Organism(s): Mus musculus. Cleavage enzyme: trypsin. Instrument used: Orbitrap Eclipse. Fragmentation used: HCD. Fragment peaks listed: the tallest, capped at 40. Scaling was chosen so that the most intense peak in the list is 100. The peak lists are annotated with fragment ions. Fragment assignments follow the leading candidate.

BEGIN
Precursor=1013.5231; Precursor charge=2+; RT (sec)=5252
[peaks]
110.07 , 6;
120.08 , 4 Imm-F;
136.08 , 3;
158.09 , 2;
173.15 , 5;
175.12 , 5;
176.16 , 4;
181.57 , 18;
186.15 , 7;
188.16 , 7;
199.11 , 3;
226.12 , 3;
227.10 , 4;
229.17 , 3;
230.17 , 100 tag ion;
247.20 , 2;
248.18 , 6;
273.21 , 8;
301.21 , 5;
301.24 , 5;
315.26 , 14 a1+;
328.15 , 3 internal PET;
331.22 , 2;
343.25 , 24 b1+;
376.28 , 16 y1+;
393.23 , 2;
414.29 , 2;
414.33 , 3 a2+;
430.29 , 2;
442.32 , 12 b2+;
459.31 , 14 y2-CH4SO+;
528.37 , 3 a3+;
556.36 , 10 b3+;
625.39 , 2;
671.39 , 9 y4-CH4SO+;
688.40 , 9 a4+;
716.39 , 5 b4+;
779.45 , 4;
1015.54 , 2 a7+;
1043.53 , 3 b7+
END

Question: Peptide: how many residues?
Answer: Residue count: 13.

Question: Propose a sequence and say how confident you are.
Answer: [+229.1629]-LVNC[+57.0215]PETFTPDM[+15.9949]K[+229.1629]
Chance of being right: 0.99

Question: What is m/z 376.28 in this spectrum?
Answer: The peak at m/z 376.28 is y1+: the last residue (K), charge 1+.

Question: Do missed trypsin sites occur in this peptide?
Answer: The peptide contains none.